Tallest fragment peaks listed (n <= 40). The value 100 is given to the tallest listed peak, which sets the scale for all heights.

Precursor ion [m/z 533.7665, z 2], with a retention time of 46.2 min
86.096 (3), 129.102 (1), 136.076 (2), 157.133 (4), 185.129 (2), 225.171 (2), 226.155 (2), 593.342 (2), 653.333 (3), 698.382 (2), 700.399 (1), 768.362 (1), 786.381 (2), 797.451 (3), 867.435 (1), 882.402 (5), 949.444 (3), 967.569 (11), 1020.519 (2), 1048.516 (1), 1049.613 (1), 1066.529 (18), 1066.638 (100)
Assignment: ALNDPKM(+15.99)YV (high)
Elemental formula: C47H75N11O15S
Theoretical neutral mass: 1065.5165 Da
Explained intensity: 25%
From protein: Cullin-1 (CUL1, Q13616)
Location: 359-367
Taxon: Homo sapiens
Order not fixed by the main ion series: A1-L2, P5-M7
What each peak is: imm L/I (86.10) | imm Y (136.08) | a2+ (157.13) | b2+ (185.13) | y5+ (653.33) | y6+ (768.36) | b7+ (786.38) | y7+ (882.40) | b8+ (949.44) | prec+ (1066.53)

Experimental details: The sample comes from Homo sapiens. Conditions of this sample: run type: fraction series; strain: SK-N-MC expressing HLA-A*02:01; material: cells; health: Ewing sarcoma; treatment: untreated; extract: HLA class I peptides (bb7.2 immunoprecipitation); fraction: 9. Measurement was carried out with no protease digestion. Note that the instrument was Orbitrap Fusion.